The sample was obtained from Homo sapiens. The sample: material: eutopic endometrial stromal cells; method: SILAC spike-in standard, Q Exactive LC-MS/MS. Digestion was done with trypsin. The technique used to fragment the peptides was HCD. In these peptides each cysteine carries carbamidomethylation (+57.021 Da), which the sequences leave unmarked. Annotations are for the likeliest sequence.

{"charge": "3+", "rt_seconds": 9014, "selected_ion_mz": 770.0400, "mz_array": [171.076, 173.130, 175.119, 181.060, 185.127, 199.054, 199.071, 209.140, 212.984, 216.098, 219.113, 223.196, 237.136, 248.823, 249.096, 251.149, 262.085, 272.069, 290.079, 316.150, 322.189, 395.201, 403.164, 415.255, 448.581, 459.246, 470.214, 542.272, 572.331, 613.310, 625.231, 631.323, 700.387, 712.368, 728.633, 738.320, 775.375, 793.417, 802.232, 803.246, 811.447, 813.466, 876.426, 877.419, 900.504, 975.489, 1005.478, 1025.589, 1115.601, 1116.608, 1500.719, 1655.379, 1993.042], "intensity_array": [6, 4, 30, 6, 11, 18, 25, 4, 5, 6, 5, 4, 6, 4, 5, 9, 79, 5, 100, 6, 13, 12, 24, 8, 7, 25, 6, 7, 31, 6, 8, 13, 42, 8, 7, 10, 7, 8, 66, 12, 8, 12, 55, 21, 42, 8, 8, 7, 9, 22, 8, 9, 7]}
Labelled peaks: b2 = 290.079; a2 = 262.085; y5 = 700.387; y7 = 900.504; y4 = 572.331; y1 = 175.119; y3 = 459.246; b3 = 403.164; y2 = 322.189; y6 = 813.466; LH internal = 251.149; y9 = 1115.601; SQ internal = 216.098; b2-H2O = 272.069
Matches:
- CELGPLHQ[Deamidated]QESQSLQLHFR - 45%
- CELGPLHQQ[Deamidated]ESQSLQLHFR - 40%
- CELGPLHQQESQSLQLHFR at M+1 - 10%
Protein match: Integrin alpha-5 (ITGA5, P08648) | Residues: 921-939 | Precursor neutral mass: 2307.098 Da